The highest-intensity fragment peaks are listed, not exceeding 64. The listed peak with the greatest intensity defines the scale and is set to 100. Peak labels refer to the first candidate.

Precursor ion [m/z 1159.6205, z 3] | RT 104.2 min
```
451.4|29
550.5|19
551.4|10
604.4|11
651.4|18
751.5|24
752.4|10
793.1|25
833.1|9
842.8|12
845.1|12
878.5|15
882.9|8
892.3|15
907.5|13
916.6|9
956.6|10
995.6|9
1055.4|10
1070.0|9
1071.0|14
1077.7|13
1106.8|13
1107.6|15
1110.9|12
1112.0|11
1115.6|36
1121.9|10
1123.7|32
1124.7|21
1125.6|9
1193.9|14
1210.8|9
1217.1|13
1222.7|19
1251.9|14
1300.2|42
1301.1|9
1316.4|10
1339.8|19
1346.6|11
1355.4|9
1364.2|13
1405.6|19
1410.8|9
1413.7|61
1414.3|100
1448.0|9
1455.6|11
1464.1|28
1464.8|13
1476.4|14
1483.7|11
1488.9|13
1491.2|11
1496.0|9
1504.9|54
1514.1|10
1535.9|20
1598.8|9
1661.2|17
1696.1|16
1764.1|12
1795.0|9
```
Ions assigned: y1 451.4, y2 550.5, y3 651.4, y5 878.5, y7 1077.7, y9 1339.8, y13²⁺ 907.5, y22²⁺ 1364.2, b3 604.4, b4 751.5, b6 995.6, b11 1464.8, b12 1535.9, b13²⁺ 833.1, b21²⁺ 1300.2, b23²⁺ 1413.7, b24²⁺ 1464.1, y13-H2O 1795.0, b7-NH3 1107.6, b25-H2O²⁺ 1504.9, b4+i 752.4
Suggested sequence: [+304.2071]-EAVFPFQ[+0.9840]PGSVAEVC[+57.0215]ITFDQANLTVK[+304.2071] [fairly high, 90%]
PTMs: a TMTpro tag on the N-terminus, deamidation on Q7, carbamidomethylation on C15 and a TMTpro tag on K26
Elemental formula: C146[13C]14H248N32[15N]4O47S
Bonds covered: 12 of 25
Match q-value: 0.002
Species: Homo sapiens
Observed mass: 3475.840 Da
Residues whose order the peaks leave open: E1-V3, P5-F6, Q7-V11, V14-T17, F18-D19, Q20-A21, N22-L23

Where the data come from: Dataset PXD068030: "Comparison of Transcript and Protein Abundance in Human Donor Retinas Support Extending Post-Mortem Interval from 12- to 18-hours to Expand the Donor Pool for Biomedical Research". The sample was obtained from Homo sapiens. Sample details: material: retina (macular punch inferior to fovea); mixed in multiplex: post-mortem interval 12 h and 18 h, 7 donors; fraction: high pH fraction 90% acetonitrile. Enzyme: trypsin. Spectra were acquired by CID fragmentation; the instrument was Orbitrap Eclipse. Fragment tolerance: 0.5 m/z.